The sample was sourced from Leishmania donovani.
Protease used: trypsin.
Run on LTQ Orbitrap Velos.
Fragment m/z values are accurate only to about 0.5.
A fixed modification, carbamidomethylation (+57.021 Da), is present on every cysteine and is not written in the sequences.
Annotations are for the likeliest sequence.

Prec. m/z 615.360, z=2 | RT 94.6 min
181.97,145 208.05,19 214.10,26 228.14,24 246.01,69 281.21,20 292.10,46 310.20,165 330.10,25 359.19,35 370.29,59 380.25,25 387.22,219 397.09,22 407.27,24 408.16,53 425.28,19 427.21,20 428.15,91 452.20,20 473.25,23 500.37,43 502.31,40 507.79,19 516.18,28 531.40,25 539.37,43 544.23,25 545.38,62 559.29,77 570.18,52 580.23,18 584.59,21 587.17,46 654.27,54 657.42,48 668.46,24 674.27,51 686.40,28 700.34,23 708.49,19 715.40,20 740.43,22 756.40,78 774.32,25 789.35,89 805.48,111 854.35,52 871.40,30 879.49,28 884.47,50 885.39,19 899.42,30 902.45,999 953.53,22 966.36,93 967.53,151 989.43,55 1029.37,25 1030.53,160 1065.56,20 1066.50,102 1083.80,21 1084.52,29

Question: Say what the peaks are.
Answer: 246.01: y2 | 359.19: y3 | 545.38: y4 | 805.48: y6 | 902.45: y7 | 1030.53: y8 | 425.28: b4 | 871.40: b7 | 228.14: y2-H2O | 884.47: y7-H2O | 1084.52: y9-NH3 | 181.97: b2-H2O | 310.20: b3-H2O | 407.27: b4-H2O | 408.16: b4-NH3 | 854.35: b7-NH3 | 966.36: b8-H2O | 967.53: b8-NH3 | 1065.56: b9-H2O | 1066.50: b9-NH3

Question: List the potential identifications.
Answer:
1) QAKPPYWIVK, near certain

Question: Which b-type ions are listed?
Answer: b4 and b7.

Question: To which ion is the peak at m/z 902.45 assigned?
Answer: The ion observed at m/z 902.45 is y7. It represents the last 7 residues (PPYWIVK), charge 1+.

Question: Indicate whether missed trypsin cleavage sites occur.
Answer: Missed cleavages: none.

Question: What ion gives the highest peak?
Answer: The ion y7 gives the peak at m/z 902.45; it corresponds to the last 7 residues (PPYWIVK), charge 1+.